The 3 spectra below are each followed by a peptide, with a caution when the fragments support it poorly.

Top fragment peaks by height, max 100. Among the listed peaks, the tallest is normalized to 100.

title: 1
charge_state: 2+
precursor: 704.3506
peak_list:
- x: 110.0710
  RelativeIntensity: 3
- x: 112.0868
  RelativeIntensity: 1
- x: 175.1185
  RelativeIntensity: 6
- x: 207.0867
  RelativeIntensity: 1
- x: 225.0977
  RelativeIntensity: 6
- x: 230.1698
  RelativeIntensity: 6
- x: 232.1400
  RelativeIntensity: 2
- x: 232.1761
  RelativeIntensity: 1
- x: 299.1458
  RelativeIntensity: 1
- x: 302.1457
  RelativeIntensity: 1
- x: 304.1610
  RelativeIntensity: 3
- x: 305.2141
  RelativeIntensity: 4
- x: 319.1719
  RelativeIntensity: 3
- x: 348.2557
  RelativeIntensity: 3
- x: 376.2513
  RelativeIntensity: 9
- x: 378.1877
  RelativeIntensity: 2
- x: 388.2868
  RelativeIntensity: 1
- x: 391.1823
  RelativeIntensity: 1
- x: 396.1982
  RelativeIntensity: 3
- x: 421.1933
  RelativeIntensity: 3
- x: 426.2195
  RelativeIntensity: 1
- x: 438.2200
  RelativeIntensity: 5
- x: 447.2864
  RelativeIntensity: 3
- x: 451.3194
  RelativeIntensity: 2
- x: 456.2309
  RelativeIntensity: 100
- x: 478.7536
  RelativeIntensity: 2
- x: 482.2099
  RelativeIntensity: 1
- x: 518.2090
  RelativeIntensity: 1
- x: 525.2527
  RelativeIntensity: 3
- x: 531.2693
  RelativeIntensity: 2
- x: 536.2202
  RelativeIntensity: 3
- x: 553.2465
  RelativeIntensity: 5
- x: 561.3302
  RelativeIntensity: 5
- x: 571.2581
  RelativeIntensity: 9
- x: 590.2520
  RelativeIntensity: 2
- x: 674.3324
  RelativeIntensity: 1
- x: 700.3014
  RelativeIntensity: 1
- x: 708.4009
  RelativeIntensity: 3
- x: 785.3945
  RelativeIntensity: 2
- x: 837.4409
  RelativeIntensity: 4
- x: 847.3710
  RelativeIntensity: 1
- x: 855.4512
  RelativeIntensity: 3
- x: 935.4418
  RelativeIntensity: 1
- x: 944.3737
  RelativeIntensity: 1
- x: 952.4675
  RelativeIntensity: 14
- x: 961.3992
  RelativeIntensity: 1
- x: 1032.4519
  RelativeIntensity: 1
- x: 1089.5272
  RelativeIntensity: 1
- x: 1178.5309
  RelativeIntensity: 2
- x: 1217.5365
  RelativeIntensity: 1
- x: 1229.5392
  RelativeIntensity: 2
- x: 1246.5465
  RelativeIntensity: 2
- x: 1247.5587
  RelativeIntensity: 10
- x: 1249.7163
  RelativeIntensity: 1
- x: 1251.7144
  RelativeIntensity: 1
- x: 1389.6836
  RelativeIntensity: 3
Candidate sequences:
1. [TMTpro]-AANFEN[Deamidated]HSGR 0.99
Precursor mass error: +0.2 ppm
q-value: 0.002
Measured neutral mass: 1406.687 Da
Interpreted peaks: 110.0710 [immonium H], 112.0868 [immonium R-NH3], 175.1185 [y1], 207.0867 [HS-H2O internal], 225.0977 [HS internal], 232.1400 [y2], 302.1457 [y3-NH3], 305.2141 [cleaved tag], 319.1719 [y3], 348.2557 [a1], 376.2513 [b1], 438.2200 [y4-H2O], 447.2864 [b2], 456.2309 [y4], 553.2465 [y5-H2O], 561.3302 [b3], 571.2581 [y5], 700.3014 [y6], 708.4009 [b4], 837.4409 [b5], 847.3710 [y7], 935.4418 [b6-NH3], 952.4675 [b6], 1032.4519 [y9], 1089.5272 [b7]

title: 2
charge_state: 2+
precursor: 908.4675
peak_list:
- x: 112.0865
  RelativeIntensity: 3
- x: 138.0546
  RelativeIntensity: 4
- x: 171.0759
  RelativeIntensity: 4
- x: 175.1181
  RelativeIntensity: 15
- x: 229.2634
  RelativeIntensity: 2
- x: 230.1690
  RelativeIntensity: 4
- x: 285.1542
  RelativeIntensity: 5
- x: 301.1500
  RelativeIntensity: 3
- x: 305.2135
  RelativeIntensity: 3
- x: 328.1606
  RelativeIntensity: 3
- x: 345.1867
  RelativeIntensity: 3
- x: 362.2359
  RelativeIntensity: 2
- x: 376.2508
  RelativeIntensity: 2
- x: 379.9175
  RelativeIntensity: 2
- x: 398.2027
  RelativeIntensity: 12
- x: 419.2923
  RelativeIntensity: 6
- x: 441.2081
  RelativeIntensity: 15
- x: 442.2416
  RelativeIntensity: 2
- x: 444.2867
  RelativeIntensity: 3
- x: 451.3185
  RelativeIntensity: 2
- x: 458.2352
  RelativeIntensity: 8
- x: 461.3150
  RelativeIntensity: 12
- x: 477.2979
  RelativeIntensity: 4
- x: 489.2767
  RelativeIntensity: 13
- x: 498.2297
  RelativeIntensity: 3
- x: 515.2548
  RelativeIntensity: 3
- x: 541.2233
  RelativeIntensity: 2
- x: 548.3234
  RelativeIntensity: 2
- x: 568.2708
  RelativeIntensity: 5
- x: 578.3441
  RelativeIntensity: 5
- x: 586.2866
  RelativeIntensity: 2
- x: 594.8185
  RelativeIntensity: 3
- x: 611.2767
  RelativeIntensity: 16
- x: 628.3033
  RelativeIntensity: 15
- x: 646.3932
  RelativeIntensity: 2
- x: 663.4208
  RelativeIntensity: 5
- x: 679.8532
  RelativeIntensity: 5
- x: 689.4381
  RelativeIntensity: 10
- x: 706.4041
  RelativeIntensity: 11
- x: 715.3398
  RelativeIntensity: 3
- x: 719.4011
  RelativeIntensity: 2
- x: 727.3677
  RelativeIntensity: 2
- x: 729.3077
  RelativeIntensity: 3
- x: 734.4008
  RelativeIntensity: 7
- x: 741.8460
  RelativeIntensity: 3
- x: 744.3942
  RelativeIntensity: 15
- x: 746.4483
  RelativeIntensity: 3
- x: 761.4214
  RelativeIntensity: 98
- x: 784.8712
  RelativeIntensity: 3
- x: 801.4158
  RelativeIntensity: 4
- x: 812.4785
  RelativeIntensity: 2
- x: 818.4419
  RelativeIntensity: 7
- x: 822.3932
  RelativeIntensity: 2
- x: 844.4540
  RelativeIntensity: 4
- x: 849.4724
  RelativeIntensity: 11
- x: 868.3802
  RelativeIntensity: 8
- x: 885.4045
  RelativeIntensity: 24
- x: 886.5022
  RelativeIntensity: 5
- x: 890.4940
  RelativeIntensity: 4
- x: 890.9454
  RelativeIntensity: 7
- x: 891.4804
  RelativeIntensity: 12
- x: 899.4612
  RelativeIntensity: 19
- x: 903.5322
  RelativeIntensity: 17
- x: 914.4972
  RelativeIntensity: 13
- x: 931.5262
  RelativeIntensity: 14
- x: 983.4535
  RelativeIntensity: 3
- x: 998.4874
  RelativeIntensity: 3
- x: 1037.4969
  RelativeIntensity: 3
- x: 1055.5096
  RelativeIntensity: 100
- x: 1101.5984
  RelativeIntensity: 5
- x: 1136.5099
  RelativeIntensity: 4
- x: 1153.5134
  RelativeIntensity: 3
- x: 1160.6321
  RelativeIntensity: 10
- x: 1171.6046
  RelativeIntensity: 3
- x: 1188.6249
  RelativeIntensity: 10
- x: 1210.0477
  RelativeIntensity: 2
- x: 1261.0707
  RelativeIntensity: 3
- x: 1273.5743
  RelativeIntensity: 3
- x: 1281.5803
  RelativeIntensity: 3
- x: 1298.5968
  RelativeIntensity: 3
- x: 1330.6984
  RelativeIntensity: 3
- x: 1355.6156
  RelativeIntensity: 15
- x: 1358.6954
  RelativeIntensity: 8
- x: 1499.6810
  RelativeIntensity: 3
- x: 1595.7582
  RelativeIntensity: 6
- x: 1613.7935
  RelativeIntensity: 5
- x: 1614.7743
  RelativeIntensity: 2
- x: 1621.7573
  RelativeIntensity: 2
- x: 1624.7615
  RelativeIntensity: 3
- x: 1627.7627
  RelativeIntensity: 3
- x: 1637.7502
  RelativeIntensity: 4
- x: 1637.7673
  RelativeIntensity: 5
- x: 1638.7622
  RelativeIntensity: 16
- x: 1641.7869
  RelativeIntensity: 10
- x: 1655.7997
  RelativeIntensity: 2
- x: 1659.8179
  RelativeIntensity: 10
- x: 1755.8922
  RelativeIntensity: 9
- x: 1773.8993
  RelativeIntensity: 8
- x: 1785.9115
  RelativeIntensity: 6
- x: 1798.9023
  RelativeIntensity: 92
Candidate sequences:
1. [TMTpro]-RGQDGIP[Oxidation]GSP[Oxidation]GP[Oxidation]P[Oxidation]GR 0.75
2. other 0.25
Measured neutral mass: 1814.920 Da
Interpreted peaks: 112.0865 [immonium R-NH3], 171.0759 [P[Oxidation]G internal], 175.1181 [y1], 305.2135 [cleaved tag], 328.1606 [y3-NH3], 345.1867 [y3], 441.2081 [y4-NH3], 458.2352 [y4], 461.3150 [b1], 498.2297 [y5-NH3], 515.2548 [y5], 541.2233 [P[Oxidation]GSP[Oxidation]GP[Oxidation] internal], 594.8185 [b9 2+], 611.2767 [y6-NH3], 628.3033 [y6], 646.3932 [b3], 679.8532 [b11 2+], 715.3398 [y7], 727.3677 [b12-H2O 2+], 744.3942 [b4-NH3], 761.4214 [b4], 801.4158 [b5-NH3], 818.4419 [b5], 868.3802 [y9-NH3], 885.4045 [y9], 899.4612 [p-H2O 2+], 903.5322 [a6], 914.4972 [b6-NH3], 931.5262 [b6], 998.4874 [y10], 1037.4969 [y11-H2O], 1055.5096 [y11], 1101.5984 [b8], 1153.5134 [y12-NH3], 1160.6321 [a9], 1171.6046 [b9-NH3], 1188.6249 [b9], 1298.5968 [y13], 1330.6984 [a11], 1355.6156 [y14], 1358.6954 [b11]

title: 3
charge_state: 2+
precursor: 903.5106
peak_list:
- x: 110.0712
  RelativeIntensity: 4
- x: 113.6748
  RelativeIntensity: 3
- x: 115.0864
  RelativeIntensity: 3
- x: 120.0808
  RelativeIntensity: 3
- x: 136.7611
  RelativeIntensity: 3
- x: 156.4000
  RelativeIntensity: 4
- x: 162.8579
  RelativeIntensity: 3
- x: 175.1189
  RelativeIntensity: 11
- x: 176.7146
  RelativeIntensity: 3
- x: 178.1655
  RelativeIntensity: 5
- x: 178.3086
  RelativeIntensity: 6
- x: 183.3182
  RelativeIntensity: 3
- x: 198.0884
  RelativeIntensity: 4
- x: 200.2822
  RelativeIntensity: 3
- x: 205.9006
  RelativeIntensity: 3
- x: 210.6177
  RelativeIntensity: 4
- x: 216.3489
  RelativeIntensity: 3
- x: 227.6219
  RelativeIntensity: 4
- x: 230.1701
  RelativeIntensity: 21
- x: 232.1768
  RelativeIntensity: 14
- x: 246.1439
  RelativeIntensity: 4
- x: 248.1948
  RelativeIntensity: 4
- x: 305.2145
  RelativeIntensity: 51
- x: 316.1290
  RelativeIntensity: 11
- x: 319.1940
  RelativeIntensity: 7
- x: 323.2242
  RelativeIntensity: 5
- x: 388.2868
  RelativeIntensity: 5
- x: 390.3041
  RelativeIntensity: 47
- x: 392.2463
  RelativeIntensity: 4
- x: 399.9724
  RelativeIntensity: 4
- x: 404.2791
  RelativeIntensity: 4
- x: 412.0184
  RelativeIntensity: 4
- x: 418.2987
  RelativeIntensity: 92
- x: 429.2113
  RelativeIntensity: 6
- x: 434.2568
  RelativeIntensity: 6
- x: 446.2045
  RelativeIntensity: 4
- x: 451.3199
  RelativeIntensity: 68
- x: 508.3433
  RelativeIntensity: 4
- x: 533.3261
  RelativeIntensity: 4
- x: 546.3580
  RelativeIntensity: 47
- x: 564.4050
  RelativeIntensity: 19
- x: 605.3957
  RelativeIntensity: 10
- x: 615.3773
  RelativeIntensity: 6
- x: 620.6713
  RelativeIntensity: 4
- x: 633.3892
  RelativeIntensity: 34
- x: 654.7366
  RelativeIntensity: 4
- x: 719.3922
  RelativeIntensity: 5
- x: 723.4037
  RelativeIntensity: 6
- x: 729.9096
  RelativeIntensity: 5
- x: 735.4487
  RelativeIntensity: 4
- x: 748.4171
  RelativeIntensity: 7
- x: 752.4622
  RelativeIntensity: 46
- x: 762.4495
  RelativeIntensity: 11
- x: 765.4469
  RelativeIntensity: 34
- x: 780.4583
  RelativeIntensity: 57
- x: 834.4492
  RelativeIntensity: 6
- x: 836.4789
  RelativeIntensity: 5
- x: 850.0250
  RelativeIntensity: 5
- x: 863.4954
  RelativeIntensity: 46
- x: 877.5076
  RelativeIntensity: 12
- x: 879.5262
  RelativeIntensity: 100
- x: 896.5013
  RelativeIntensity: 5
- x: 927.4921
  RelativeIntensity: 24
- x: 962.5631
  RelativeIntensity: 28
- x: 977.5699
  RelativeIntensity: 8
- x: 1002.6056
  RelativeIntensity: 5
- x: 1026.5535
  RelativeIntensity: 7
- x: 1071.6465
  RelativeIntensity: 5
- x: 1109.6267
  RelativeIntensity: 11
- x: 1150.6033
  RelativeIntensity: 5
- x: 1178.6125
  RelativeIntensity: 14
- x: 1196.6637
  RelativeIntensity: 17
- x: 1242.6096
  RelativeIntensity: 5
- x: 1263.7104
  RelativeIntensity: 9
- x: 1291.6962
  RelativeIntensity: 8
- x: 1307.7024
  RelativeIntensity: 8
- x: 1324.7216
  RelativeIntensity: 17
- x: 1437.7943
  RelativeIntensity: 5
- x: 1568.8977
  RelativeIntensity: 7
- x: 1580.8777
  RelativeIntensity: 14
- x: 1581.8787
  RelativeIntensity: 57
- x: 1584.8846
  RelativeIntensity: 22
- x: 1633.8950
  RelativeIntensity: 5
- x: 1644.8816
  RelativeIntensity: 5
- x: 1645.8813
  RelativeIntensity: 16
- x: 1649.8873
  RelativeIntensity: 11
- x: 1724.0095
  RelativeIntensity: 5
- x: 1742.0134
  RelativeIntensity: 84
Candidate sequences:
1. [TMTpro]-IQSFM[Oxidation]PW[Dioxidation]IK[TMTpro] 0.90
Precursor mass error: +1.3 ppm
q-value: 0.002
Measured neutral mass: 1805.007 Da
Interpreted peaks: 120.0808 [immonium F], 305.2145 [cleaved tag], 316.1290 [PW[Dioxidation] internal], 390.3041 [a1], 418.2987 [b1], 429.2113 [PW[Dioxidation]I internal], 451.3199 [y1], 546.3580 [b2], 564.4050 [y2], 605.3957 [a3], 615.3773 [b3-H2O], 633.3892 [b3], 752.4622 [a4], 762.4495 [b4-H2O], 765.4469 [y3-NH3], 780.4583 [b4], 863.4954 [b5-CH4SO], 879.5262 [y4], 927.4921 [b5], 962.5631 [y5-CH4SO], 1026.5535 [y5], 1109.6267 [y6-CH4SO], 1178.6125 [b7-CH4SO], 1196.6637 [y7-CH4SO], 1242.6096 [b7], 1291.6962 [b8-CH4SO], 1324.7216 [y8-CH4SO]

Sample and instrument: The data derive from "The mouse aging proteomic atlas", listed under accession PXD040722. organism=Mus musculus. Cleaved with trypsin. For these measurements the instrument was Orbitrap Fusion Lumos.